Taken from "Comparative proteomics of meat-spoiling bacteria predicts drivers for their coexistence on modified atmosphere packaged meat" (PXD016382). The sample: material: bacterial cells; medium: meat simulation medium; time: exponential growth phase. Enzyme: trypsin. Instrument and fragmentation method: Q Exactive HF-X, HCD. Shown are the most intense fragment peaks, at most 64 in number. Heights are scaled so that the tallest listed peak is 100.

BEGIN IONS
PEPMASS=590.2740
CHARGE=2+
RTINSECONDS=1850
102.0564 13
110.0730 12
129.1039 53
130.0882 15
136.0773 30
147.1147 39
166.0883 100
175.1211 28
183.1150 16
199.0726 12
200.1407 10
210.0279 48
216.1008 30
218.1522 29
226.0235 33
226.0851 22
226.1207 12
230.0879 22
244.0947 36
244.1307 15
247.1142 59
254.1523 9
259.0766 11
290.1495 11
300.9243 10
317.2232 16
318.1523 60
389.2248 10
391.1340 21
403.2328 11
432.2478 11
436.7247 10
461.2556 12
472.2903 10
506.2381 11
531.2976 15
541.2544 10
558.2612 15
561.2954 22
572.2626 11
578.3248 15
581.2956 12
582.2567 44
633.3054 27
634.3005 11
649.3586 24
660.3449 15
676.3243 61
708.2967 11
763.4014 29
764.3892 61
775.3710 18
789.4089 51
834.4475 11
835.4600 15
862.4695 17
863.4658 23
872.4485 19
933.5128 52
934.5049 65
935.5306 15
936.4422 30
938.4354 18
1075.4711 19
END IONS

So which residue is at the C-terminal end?
Residue: lysine (K).

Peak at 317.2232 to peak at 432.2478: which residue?
Observed 115.0246, residue mass 115.0269, matched to aspartate (D).

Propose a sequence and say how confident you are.
NEM[Oxidation]IDEDVAK (almost certain)

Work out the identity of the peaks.
  147.1147 y1
  218.1522 y2
  317.2232 y3
  432.2478 y4
  561.2954 y5
  676.3243 y6
  789.4089 y7
  936.4422 y8
  244.0947 b2
  391.1340 b3
  129.1039 y1-H2O
  130.0882 y1-NH3
  200.1407 y2-H2O
  872.4485 y8-CH4SO
  226.0851 b2-H2O
  216.1008 a2
  102.0564 immonium E
Probable second peptide in the scan: QDYDEQIDR (2+), giving y1 175.1211, y2 290.1495, y3 403.2328, y4 531.2976, y6 775.3710, y7 938.4354